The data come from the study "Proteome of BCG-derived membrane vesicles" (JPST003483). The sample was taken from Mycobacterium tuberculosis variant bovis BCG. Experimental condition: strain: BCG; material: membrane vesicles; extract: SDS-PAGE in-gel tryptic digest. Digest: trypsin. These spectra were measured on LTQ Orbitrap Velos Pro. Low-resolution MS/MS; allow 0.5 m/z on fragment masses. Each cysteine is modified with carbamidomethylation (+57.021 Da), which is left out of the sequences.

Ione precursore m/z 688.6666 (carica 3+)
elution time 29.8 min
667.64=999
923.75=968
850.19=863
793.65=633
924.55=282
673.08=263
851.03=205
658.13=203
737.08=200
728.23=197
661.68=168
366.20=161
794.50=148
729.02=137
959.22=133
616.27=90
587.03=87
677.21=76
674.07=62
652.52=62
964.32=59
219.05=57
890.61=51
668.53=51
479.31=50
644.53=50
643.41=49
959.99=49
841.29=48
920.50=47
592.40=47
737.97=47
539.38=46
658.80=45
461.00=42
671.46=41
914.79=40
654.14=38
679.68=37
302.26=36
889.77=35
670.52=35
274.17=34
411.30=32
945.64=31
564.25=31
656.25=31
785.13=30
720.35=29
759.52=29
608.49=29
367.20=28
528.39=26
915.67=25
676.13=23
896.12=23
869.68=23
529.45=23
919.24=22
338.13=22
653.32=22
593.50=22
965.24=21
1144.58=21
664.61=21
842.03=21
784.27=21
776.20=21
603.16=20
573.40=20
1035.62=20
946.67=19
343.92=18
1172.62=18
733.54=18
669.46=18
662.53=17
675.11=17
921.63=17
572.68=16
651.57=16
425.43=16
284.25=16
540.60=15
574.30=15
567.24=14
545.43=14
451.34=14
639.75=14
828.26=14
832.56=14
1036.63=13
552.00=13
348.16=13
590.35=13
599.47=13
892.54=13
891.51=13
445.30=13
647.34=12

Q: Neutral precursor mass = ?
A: 2062.978 Da. Working: subtract the proton mass 1.00728 from the m/z, then multiply by 3.

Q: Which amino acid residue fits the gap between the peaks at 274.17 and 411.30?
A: The spacing comes out at 137.13. That corresponds to histidine (H), residue mass 137.06.

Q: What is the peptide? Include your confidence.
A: M[Oxidation]AFLLQGDHDAYFQHVR - 0.99

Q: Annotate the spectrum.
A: b2+ = 219.05, y2+ = 274.17, a3+ = 338.13, b3+ = 366.20, b3+ iso1 = 367.20, y3+ = 411.30, b4+ = 479.31, y4+ = 539.38, y9++ = 587.03, b5+ = 592.40, b5+ iso1 = 593.50, b11++ = 608.49, y15+++ = 616.27, y10++ = 644.53, y11++ = 673.08, b6+ = 720.35, y12-H2O++ or y12-NH3++ = 728.23, y12++ = 737.08, b7-H2O+ = 759.52, y13++ = 793.65, y14++ = 850.19, b15++ = 896.12, y7+ = 920.50, y7+ iso1 = 921.63, y15++ = 923.75, b16++ = 945.64, y16++ = 959.22, b10+ = 1144.58

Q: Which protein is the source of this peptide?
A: Putative lipoprotein LppJ (lppJ, P9WK77), residues 100 to 116.

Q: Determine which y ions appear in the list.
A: y2, y3, y4, y7, y9, y10, y11, y12, y13, y14, y15 and y16.